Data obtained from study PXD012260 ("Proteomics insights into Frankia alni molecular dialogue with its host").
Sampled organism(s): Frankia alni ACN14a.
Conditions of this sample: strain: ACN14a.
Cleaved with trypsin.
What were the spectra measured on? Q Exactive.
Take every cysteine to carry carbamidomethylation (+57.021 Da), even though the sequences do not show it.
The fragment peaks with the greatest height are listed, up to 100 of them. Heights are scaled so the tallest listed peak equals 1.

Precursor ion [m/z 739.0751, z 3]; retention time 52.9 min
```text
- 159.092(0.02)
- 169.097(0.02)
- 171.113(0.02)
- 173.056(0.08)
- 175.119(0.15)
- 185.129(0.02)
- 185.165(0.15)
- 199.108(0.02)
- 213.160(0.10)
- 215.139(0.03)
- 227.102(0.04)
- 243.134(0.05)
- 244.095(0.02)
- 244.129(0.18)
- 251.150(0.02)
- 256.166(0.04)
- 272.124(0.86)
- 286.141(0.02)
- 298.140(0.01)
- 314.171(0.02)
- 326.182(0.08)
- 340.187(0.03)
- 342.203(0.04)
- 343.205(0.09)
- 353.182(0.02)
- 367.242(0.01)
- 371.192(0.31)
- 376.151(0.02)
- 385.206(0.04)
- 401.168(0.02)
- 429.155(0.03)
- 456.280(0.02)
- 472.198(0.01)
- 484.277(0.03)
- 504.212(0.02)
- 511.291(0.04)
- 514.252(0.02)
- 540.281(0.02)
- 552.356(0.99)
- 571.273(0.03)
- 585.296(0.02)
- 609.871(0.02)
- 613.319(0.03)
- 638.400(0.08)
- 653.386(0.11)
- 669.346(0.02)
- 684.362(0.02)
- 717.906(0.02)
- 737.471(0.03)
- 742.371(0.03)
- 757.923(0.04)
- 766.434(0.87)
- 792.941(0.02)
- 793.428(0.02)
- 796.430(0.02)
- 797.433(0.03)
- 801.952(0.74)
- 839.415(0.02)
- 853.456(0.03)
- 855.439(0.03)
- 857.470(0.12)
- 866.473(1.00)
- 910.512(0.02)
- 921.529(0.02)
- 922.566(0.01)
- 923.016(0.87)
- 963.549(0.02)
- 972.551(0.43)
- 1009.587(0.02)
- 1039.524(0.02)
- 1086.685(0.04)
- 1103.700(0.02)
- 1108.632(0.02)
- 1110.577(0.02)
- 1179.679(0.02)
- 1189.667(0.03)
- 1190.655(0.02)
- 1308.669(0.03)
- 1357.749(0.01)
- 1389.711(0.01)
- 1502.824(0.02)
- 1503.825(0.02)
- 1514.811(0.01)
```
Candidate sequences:
1. DGVVIEAPESDPIRVPVVPAR: very strong
Modifications: none | Formula: C98H163N27O31 | Theoretical neutral mass: 2214.2008 Da | Precursor error: +1.2 ppm | Explained intensity: 90% | Protein match: Adenosine kinase (adoK, Q0RFH7) | Protein positions: 234-254 | Precursor neutral mass: 2214.203 Da
Peaks accounted for: y1 (175.119), y3 (343.205), y6 (638.400), y7 (737.471), y10 (1103.700), y10++ (552.356), y11++ (609.871), y12++ (653.386), y13++ (717.906), y14++ (766.434), y15++ (801.952), y16++ (866.473), y17++ (923.016), y18++ (972.551), b2 (173.056), b3 (272.124), b4 (371.192), b5 (484.277), b6 (613.319), b7 (684.362), y3-NH3 (326.182), y10-NH3 (1086.685), y14-NH3++ (757.923), y15-H2O++ (792.941), y16-H2O++ (857.470), y18-H2O++ (963.549), b4-H2O (353.182), a3 (244.129), a5 (456.280), int(AP) (169.097), int(VI-CO) (185.165), int(PE-CO) (199.108), int(VI) (213.160), int(IE-CO) (215.139), int(PE) (227.102), int(IE) (243.134), int(GVV) (256.166), int(EAP) (298.140), int(IEA) (314.171), int(VIE) (342.203), int(PIR) (367.242)